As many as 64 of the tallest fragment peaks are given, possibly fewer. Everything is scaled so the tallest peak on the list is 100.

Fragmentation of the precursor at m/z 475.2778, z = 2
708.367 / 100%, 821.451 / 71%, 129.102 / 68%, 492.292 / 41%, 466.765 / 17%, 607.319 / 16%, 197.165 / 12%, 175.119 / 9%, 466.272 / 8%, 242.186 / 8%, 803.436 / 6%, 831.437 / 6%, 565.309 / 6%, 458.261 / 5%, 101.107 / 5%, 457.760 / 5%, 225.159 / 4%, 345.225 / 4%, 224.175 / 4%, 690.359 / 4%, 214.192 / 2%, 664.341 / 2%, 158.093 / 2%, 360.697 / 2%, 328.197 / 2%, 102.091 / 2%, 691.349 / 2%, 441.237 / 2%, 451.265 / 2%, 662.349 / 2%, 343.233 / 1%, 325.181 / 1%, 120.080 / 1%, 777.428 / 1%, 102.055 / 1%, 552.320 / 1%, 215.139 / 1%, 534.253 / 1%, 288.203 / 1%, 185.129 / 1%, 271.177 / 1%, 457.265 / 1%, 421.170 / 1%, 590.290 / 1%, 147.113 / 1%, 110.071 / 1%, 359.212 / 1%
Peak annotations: {"101.107": "a1", "120.080": "F immonium", "158.093": "y1-NH3", "175.119": "y1", "214.192": "a2", "215.139": "internal-LT", "224.175": "b2-H2O", "225.159": "b2-NH3", "242.186": "b2", "271.177": "y2-NH3", "288.203": "y2", "328.197": "y3-NH3", "343.233": "b3", "345.225": "y3", "421.170": "internal-TDFG", "441.237": "b4-NH3", "458.261": "b4", "466.272": "parent-H2O²⁺", "466.765": "parent-NH3²⁺", "492.292": "y4", "590.290": "y5-NH3", "607.319": "y5", "662.349": "b6", "690.359": "y6-H2O", "708.367": "y6", "803.436": "y7-H2O", "821.451": "y7"}
ID: KLTDFGIR (99%)
PTMs: none; Chemical formula: C43H72N12O12; Error: +1.9 ppm; Explained intensity: 73%; Backbone bonds with an ion: 7 of 7; Protein match: Glycosyl transferase family 51 (Amuc_2122, B2UPQ3); Residues: 488-495

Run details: Sample: Akkermansia muciniphila ATCC BAA-835. Experimental condition: strain: MucT (ATCC BAA-835); material: cells; medium: basal medium; treatment: vehicle control; time: 21 h. Proteolysis was carried out with trypsin. Spectra were recorded on Orbitrap Exploris 480 using HCD fragmentation.